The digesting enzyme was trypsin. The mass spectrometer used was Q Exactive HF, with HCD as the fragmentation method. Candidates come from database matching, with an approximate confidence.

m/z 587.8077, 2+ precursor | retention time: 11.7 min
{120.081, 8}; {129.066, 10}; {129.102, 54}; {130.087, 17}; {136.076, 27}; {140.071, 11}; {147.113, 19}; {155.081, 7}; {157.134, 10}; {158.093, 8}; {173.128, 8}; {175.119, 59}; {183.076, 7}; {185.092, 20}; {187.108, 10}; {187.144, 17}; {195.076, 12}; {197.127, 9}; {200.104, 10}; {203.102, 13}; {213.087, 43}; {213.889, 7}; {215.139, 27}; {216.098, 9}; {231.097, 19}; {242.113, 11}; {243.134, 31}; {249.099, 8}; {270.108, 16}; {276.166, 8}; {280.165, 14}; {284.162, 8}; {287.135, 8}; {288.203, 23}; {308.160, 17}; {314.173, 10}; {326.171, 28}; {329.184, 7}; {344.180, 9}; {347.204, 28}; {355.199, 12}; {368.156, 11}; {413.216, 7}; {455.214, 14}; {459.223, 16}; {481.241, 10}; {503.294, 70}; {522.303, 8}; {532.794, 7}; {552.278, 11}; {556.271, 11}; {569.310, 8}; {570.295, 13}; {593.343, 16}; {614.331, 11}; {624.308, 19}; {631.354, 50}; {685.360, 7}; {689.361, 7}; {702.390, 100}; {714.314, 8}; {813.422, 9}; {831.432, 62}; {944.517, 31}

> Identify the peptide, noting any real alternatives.
ETLEAQGVATR
Estimated probability: 99%

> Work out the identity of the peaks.
175.119: y1
276.166: y2
347.204: y3
503.294: y5
631.354: y6
702.390: y7
831.432: y8
944.517: y9
231.097: b2
344.180: b3
158.093: y1-NH3
614.331: y6-NH3
685.360: y7-NH3
813.422: y8-H2O
213.087: b2-H2O
326.171: b3-H2O
455.214: b4-H2O
203.102: a2
187.144: int TL-CO
197.127: int TL-H2O
200.104: int AQ
215.139: int TL
243.134: int LE
314.173: int LEA
329.184: int GVAT

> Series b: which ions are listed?
b2 and b3.